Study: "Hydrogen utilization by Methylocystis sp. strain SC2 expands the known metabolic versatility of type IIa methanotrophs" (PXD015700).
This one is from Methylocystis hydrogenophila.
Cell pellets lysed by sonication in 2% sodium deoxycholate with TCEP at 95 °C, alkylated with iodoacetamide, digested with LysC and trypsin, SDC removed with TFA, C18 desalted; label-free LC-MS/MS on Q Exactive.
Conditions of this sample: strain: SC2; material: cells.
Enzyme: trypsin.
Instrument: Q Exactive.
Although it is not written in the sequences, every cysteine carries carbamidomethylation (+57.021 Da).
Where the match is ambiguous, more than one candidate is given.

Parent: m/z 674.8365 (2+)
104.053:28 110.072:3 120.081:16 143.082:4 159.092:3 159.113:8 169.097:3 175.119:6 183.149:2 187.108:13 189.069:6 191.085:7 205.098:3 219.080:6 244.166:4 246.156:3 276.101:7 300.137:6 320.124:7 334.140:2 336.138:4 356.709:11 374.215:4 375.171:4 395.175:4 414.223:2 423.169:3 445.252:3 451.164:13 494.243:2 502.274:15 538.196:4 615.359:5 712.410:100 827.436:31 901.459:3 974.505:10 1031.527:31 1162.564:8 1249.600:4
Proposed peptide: VSMGFDPLGAQAR (99%)
PTMs: none | Calculated monoisotopic mass: 1347.6605 Da | Matched intensity: 92% | Bonds covered: 12 of 12 | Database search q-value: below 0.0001 | Residues whose order the peaks leave open: none
Interpreted peaks: 175.12 (y1) | 246.16 (y2) | 374.22 (y3) | 445.25 (y4) | 502.27 (y5) | 615.36 (y6) | 712.41 (y7) | 356.71 (y7++) | 827.44 (y8) | 414.22 (y8++) | 974.51 (y9) | 1031.53 (y10) | 1162.56 (y11) | 1249.60 (y12) | 187.11 (b2) | 375.17 (b4) | 169.10 (b2-H2O) | 300.14 (b3-H2O) | 159.11 (a2) | 189.07 (int MG) | 191.09 (int SM-CO) | 205.10 (int GF) | 219.08 (int SM) | 276.10 (int SMG) | 320.12 (int GFD) | 336.14 (int MGF) | 423.17 (int SMGF) | 451.16 (int MGFD) | 104.05 (M immonium) | 120.08 (F immonium)